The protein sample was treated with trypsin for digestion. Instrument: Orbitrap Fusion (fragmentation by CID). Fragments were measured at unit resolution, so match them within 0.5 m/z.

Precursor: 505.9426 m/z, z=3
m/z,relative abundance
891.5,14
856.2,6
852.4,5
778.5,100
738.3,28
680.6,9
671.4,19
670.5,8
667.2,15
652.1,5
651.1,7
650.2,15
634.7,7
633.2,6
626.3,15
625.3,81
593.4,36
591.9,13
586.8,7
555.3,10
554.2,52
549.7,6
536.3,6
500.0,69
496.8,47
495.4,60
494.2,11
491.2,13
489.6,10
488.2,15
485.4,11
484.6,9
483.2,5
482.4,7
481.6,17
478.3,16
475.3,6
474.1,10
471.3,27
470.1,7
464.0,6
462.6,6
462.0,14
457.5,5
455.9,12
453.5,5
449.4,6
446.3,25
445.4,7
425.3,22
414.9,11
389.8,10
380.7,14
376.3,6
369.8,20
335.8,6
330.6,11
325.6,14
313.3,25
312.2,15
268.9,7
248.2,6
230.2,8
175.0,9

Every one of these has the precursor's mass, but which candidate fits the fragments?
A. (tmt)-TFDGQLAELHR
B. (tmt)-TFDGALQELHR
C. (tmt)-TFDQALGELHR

Choice A, (tmt)-TFDGQLAELHR. b and y ions with a match: 15 for A, 9 for B and 8 for C.

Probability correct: 0.99
Ions assigned: 778.5 -> b5+ | 625.3 -> y5+ | 500.0 -> precursor-H2O+++ | 554.2 -> y4+ | 593.4 -> y10++ or b3+ | 738.3 -> y6+ | 446.3 -> b6++ | 313.3 -> y5++ | 425.3 -> y3+ | 369.8 -> y6++ | 671.4 -> b10++ | 481.6 -> b7++ | 478.3 -> b2+ | 650.2 -> b4+ | 626.3 -> y5+ isotope | 312.2 -> y2+ | 891.5 -> b6+ | 380.7 -> b5-H2O++ | 555.3 -> y4+ isotope | 389.8 -> b5++ | 175.0 -> y1+ | 651.1 -> b4+ isotope | 536.3 -> y4-H2O+